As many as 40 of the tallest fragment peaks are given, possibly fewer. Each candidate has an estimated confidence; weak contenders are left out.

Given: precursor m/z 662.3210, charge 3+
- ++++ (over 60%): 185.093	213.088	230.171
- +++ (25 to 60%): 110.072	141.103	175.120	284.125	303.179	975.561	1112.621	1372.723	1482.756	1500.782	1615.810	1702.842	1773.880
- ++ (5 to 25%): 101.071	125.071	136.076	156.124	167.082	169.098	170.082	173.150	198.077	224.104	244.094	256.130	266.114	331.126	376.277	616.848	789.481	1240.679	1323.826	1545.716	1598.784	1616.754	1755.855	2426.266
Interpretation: DPASDQMQHWK[TMT6plex]EQR
Certainty: firm, 99%
Modifications: a TMT 6/10/11-plex tag on K11
Elemental formula: C81[13C]4H130N25[15N]O27S
Calculated monoisotopic mass: 1983.9424 Da
Precursor error: -0.6 ppm
Intensity explained: 65%
Bond coverage: 8 of 13
Protein match: Catalase (CAT, P04040)
Residues: 6-19
Taxon: Homo sapiens
Order not shown by the fragments: D1-P2, S4-M7, K11-E12
Explained peaks: 101.071 Q immonium, 110.072 H immonium, 141.103 internal PA-CO, 169.098 internal PA, 175.120 y1, 185.093 a2, 213.088 b2, 230.171 whole tag, 244.094 internal DQ, 256.130 a3, 266.114 b3-H2O, 284.125 b3, 303.179 y2, 331.126 internal SDQ, 789.481 y4, 975.561 y5, 1112.621 y6, 1240.679 y7, 1482.756 y9-NH3, 1755.855 y12-NH3

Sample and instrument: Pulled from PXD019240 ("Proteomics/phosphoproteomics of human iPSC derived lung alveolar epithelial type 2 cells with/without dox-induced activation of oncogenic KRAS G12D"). The sample was obtained from Homo sapiens. Sample details: strain: iPSC line with NKX2-1 GFP and SFTPC tdTomato reporters; material: iPSC-derived alveolar epithelial type 2 cells; genotype: doxycycline-inducible KRAS G12D in AAVS1; extract: whole proteome; tmt mix: doxycycline vs vehicle. Cleaved with trypsin. The instrument used was Q Exactive HF-X. The peak lists were processed by MaxQuant, which moves fragments of known charge to their 1+ m/z.